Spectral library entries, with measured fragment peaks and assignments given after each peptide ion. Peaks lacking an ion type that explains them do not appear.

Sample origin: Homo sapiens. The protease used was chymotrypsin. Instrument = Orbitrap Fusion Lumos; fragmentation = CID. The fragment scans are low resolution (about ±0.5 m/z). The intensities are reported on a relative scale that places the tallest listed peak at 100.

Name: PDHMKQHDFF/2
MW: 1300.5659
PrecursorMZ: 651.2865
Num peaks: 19
313.2 13 y2
350.3 9 b3
481.3 13 b4
495.4 30 b8^2
545.4 100 y8^2
565.3 17 y4
568.9 87 b9^2
603.0 15 y9^2
609.4 10 b5
642.3 66 precursor-H2O^2
719.4 11 b6-H2O
821.5 19 y6
822.5 10 y6+i
874.5 16 b7
875.5 7 b7+i
952.5 15 y7
953.5 10 y7+i
989.5 23 b8
990.5 12 b8+i
How sure: 0.99

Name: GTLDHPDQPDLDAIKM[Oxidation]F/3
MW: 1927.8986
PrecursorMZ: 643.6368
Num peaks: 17
533.7 72 y9^2
539.0 86 b10^2
554.6 62 y4
593.4 29 a6
595.7 89 b11^2
608.4 24 y5-NH3
625.5 66 y5
653.2 86 b12^2
736.0 31 b14-H2O^2
740.5 89 y6
745.2 92 b14^2
809.2 68 b15^2
853.6 28 y7
864.5 71 b8
865.5 20 b8+i
873.6 27 b16-H2O^2
882.5 100 b16^2
How sure: 0.99

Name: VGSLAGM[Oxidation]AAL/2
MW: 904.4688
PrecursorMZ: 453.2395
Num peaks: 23
132.2 8 y1
203.2 16 y2
274.2 11 y3
339.3 4 b4-H2O
357.3 8 b4
410.2 4 b5-H2O
421.4 8 y4
428.3 19 b5
429.3 5 b5+i
444.3 27 precursor-H2O^2
478.3 23 y5
479.3 4 y5+i
485.3 4 b6
549.4 19 y6
550.3 4 y6+i
632.4 18 b7
633.4 6 b7+i
703.4 38 b8
704.4 14 b8+i
756.4 8 b9-H2O
757.4 3 b9-H2O+i
774.4 100 b9
775.4 40 b9+i
How sure: 0.99